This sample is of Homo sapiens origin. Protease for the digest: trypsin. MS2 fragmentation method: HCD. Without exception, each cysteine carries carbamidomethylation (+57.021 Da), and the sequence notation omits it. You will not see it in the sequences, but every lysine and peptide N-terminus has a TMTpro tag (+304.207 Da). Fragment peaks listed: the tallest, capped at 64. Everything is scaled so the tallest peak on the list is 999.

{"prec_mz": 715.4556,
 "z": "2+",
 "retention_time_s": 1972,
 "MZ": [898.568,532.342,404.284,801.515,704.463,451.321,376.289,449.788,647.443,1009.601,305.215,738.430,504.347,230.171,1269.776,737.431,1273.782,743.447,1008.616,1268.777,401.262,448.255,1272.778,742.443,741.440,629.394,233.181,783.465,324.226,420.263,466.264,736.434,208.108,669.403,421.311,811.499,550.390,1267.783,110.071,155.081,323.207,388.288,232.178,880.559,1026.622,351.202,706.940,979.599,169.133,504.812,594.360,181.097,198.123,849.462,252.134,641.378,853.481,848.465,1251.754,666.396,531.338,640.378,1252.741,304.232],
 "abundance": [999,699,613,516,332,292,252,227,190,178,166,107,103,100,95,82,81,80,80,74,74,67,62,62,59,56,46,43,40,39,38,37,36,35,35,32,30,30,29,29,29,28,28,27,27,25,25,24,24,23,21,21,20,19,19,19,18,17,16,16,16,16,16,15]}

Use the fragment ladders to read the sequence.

The precursor ion (m/z 715.4556, charge 2+) has a neutral mass of 1428.897 Da.

y series (read from the C-terminus; start 19.018, water plus a proton):
y1 451.321: +432.303 = K(+304.21)
y2 550.390: +99.069 = V
y3 647.443: +97.053 = P
y4 704.463: +57.020 = G
y5 801.515: +97.052 = P
y6 898.568: +97.053 = P
y7 1026.622: +128.054 = Q
Last y ion to whole peptide (MH+): 403.28 = V with the terminal +304.21

The b ladder begins at 1.007 (a proton) and is read from the N-terminus:
b1 404.284: +403.277 = V with the terminal +304.21
b2 532.342: +128.058 = Q
b3 629.394: +97.052 = P
b5 783.465: +154.071 = perhaps G + P (order unknown)
b7 979.599: +196.134 = perhaps P + V (order unknown)
From: last b ion; to: whole peptide (MH+ - H2O); difference: 432.29 = K(+304.21)

Matched peptide: VQPPGPVK. Calculated mass: 1428.895 Da.

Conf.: 99%
Peak annotations:
- y_1, 451.321
- y_2, 550.390
- y_3, 647.443
- y_4, 704.463
- y_5, 801.515
- y_5^2, 401.262
- y_6, 898.568
- y_6^2, 449.788
- y_7, 1026.622
- b_1, 404.284
- b_2, 532.342
- b_3, 629.394
- b_5, 783.465
- b_7, 979.599
- y_7-NH3, 1009.601
- a_1, 376.289
- a_2, 504.347
- prec-NH3^2, 706.940
- internal-PG, 155.081
- internal-PPG, 252.134
- internal-PGPV, 351.202
- internal-PPGPV, 448.255
- whole tag, 305.215